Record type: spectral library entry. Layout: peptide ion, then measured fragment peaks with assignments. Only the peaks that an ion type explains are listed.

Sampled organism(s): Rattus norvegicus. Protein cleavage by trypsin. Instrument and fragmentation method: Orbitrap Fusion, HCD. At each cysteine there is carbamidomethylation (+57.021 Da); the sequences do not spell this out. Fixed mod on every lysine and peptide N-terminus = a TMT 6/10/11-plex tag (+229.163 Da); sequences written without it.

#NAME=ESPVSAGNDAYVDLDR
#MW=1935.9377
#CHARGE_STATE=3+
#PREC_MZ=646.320
446.245 -> I=100 b2
230.170 -> I=78 whole tag
175.119 -> I=59 y1
642.367 -> I=55 b4
403.230 -> I=49 y3
711.388 -> I=37 b5-18
780.388 -> I=37 y6
614.372 -> I=34 a4
729.399 -> I=34 b5
359.213 -> I=33 b1
136.076 -> I=33 imm Y
617.325 -> I=32 y5
851.426 -> I=27 y7
518.257 -> I=25 y4
428.235 -> I=18 b2-18
273.119 -> I=15 y2-17
418.251 -> I=13 a2
701.404 -> I=12 a5
331.218 -> I=12 a1
287.099 -> I=11 internal-GND
201.123 -> I=11 internal-DL-28
158.092 -> I=10 y1-17
378.167 -> I=10 internal-YVD
857.457 -> I=10 b7
966.452 -> I=10 y8
800.436 -> I=9 b6
543.298 -> I=9 b3
159.076 -> I=8 internal-SA
1137.515 -> I=8 y10
1086.525 -> I=7 b9
230.077 -> I=7 internal-ND
290.146 -> I=6 y2
386.204 -> I=6 y3-17
358.136 -> I=6 internal-AGND
501.232 -> I=5 y4-17
772.441 -> I=5 a6
229.118 -> I=5 internal-DL
Certainty: 99%